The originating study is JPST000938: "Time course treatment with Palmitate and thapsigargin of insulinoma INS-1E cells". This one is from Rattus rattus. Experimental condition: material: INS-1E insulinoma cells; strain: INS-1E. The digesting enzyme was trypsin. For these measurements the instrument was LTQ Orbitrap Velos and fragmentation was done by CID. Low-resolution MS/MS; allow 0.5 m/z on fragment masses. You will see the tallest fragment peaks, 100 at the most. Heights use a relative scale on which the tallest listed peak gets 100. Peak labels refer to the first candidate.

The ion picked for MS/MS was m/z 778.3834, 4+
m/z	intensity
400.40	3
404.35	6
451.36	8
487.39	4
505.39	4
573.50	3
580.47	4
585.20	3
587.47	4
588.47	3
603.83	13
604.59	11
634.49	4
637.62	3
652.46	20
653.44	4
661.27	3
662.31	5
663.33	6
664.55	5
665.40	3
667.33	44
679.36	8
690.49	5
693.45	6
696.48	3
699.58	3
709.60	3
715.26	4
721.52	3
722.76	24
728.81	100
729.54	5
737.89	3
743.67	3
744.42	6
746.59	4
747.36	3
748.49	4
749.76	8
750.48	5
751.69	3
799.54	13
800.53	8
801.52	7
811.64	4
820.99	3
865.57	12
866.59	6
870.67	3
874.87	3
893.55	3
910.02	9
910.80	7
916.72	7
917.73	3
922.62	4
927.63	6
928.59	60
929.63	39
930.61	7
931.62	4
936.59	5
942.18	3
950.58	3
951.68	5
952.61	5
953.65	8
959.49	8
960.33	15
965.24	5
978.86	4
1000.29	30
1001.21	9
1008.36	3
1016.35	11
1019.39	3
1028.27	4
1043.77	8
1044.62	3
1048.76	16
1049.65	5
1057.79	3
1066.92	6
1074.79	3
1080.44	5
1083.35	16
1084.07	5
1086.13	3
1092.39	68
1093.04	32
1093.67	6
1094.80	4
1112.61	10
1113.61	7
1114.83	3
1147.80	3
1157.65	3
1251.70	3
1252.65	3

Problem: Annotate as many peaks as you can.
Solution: 451.36 y3 +EFR; 865.57 y12^2+; 1000.29 y15^2+ +PGD; 667.33 y15^3+; 1092.39 y17^2+ +PS; 728.81 y17^3+; 404.35 b1 +(itraq8)-V; 505.39 b2 +T; 652.46 b3 +F; 799.54 b4 +F; 928.59 b5 +E; 1112.61 b7 +PS; 487.39 b2-H2O; 653.44 b3 M+1; 800.53 b4 M+1; 929.63 b5 M+1; 1113.61 b7 M+1

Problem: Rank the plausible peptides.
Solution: (itraq8)-VTFFEPSPGDENGTSNK(itraq8)EDEFR
Confidence: high, 99%
Also possible: nothing close

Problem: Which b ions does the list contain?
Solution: b1, b2, b3, b4, b5 and b7.

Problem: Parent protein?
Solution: Double-stranded RNA-binding protein Staufen homolog 1 (Stau1, Q66HP4, Rattus norvegicus), residues 360 to 381.

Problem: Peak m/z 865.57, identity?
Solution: The peak at m/z 865.57 is y12^2+: the last 12 residues (ENGTSNKEDEFR), charge 2+.